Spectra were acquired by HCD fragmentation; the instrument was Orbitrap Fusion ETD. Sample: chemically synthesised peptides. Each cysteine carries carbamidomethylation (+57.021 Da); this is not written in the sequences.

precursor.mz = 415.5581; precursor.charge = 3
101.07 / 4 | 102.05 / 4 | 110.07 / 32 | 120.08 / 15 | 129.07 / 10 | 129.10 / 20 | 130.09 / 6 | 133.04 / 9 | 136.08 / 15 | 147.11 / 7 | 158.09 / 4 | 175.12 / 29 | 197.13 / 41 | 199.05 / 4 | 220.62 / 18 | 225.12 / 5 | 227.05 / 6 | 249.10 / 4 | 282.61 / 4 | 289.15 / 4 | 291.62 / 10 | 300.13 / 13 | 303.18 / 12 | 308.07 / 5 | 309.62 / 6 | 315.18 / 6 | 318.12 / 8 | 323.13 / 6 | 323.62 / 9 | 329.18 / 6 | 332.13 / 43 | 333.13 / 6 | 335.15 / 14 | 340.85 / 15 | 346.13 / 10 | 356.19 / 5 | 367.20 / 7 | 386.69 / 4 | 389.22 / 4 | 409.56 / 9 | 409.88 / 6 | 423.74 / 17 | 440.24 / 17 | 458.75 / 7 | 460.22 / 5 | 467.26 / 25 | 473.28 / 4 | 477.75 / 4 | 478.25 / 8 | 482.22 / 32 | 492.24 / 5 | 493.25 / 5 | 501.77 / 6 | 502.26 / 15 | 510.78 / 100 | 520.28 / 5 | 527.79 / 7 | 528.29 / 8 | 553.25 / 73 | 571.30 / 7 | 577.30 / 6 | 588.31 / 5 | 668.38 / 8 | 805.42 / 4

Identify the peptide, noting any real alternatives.
- [-17.0265]-QISSLRHHQR (very strong, 99%)

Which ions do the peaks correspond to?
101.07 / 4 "immonium Q" | 102.05 / 4 "unknown" | 110.07 / 32 "immonium H" | 120.08 / 15 "unknown" | 129.07 / 10 "unknown" | 129.10 / 20 "unknown" | 130.09 / 6 "unknown" | 133.04 / 9 "unknown" | 136.08 / 15 "unknown" | 147.11 / 7 "unknown" | 158.09 / 4 "y1-NH3" | 175.12 / 29 "y1" | 197.13 / 41 "a2" | 199.05 / 4 "unknown" | 220.62 / 18 "y3(2+)" | 225.12 / 5 "b2" | 227.05 / 6 "unknown" | 249.10 / 4 "unknown" | 282.61 / 4 "unknown" | 289.15 / 4 "y4(2+)" | 291.62 / 10 "unknown" | 300.13 / 13 "unknown" | 303.18 / 12 "y2" | 308.07 / 5 "unknown" | 309.62 / 6 "unknown" | 315.18 / 6 "unknown" | 318.12 / 8 "unknown" | 323.13 / 6 "unknown" | 323.62 / 9 "unknown" | 329.18 / 6 "unknown" | 332.13 / 43 "unknown" | 333.13 / 6 "unknown" | 335.15 / 14 "unknown" | 340.85 / 15 "y8(3+)" | 346.13 / 10 "unknown" | 356.19 / 5 "unknown" | 367.20 / 7 "y5(2+)" | 386.69 / 4 "unknown" | 389.22 / 4 "unknown" | 409.56 / 9 "precursor-H2O(3+)" | 409.88 / 6 "precursor-NH3(3+)" | 423.74 / 17 "y6(2+)" | 440.24 / 17 "y3" | 458.75 / 7 "y7-NH3(2+)" | 460.22 / 5 "unknown" | 467.26 / 25 "y7(2+)" | 473.28 / 4 "unknown" | 477.75 / 4 "unknown" | 478.25 / 8 "unknown" | 482.22 / 32 "unknown" | 492.24 / 5 "unknown" | 493.25 / 5 "unknown" | 501.77 / 6 "y8-H2O(2+)" | 502.26 / 15 "y8-NH3(2+)" | 510.78 / 100 "y8(2+)" | 520.28 / 5 "unknown" | 527.79 / 7 "unknown" | 528.29 / 8 "unknown" | 553.25 / 73 "unknown" | 571.30 / 7 "unknown" | 577.30 / 6 "y4" | 588.31 / 5 "unknown" | 668.38 / 8 "b6" | 805.42 / 4 "b7"